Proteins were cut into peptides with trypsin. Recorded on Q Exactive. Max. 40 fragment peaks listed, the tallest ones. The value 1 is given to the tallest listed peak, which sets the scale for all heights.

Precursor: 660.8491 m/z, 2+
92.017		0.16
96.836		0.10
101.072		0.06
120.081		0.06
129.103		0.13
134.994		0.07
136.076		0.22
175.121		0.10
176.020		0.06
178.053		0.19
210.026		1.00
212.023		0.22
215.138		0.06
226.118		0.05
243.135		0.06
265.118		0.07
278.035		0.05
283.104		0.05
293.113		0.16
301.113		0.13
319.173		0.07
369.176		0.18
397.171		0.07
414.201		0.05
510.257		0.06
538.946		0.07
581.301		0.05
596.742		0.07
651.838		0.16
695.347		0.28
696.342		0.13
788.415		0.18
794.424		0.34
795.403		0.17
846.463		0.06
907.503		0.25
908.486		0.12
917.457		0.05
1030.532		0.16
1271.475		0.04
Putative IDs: {"QGDILVNASTFR": "99%"}
Mods: none
Formula: C57H93N17O19
Theoretical neutral mass: 1319.6834 Da
Mass error: +0.2 ppm
Intensity explained: 30%
Bonds covered: 6 of 11
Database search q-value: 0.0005
Observed mass: 1319.684 Da
Ions assigned:
  175.121 y1
  581.301 y5
  695.347 y6
  794.424 y7
  907.503 y8
  301.113 b3
  414.201 b4
  283.104 b3-H2O
  397.171 b4-NH3
  510.257 b5-NH3
  101.072 a1
  651.838 parent-H2O++
  120.081 imm. F